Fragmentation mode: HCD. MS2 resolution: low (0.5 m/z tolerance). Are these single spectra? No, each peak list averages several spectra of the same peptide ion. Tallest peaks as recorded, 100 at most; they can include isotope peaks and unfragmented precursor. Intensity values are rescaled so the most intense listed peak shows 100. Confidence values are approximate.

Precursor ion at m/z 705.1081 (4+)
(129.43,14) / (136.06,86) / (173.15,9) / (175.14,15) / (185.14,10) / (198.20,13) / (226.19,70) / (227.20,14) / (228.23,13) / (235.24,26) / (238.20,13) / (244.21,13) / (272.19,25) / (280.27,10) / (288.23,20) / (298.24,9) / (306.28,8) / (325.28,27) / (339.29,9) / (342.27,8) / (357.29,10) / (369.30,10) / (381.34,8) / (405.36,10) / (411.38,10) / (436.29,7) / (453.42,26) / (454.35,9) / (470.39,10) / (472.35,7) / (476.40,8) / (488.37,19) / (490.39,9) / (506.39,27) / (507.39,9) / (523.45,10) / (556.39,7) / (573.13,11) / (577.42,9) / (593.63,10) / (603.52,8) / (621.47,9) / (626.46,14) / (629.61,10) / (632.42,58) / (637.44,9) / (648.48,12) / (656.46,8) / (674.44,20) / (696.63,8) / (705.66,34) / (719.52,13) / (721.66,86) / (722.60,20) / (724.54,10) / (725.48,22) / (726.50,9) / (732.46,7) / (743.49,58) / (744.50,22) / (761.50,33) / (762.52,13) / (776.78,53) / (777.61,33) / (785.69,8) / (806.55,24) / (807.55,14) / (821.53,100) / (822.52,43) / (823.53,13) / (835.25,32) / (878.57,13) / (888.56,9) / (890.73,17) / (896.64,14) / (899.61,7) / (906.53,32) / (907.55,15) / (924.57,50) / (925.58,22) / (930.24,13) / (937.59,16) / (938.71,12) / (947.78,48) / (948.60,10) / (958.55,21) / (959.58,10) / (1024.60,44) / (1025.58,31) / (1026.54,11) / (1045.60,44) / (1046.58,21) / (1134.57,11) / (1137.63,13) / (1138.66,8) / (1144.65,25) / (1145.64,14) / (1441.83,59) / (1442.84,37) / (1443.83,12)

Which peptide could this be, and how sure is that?
HPAVTPASYPQVQPSIVSHPSFWER (99%)

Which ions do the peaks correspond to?
136.06 (imm(Y)), 175.14 (y1), 235.24 (b2), 288.23 (b3-H2O), 306.28 (b3), 381.34 (b8(2+)), 405.36 (b4), 411.38 (y6(2+)), 472.35 (y3-H2O), 488.37 (b5-H2O), 490.39 (y3), 506.39 (b5), 507.39 (b5 13C), 523.45 (y8(2+)), 573.13 (y9(2+)), 603.52 (b6), 629.61 (y10(2+)), 632.42 (y16(3+)), 637.44 (y4), 656.46 (b7-H2O), 674.44 (b7), 721.66 (y12(2+)), 724.54 (y5), 743.49 (b8-H2O), 744.50 (b8-H2O 13C), 761.50 (b8), 762.52 (b8 13C), 785.69 (y13(2+)), 821.53 (y6), 822.52 (y6 13C), 835.25 (y14(2+)), 906.53 (b9-H2O), 907.55 (b9-H2O 13C), 924.57 (b9), 925.58 (b9 13C), 947.78 (y16(2+)), 958.55 (y7), 959.58 (y7 13C), 1045.60 (y8), 1046.58 (y8 13C), 1144.65 (y9), 1145.64 (y9 13C), 1441.83 (y12), 1442.84 (y12 13C)

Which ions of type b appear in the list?
b2, b3, b4, b5, b6, b7, b8 and b9.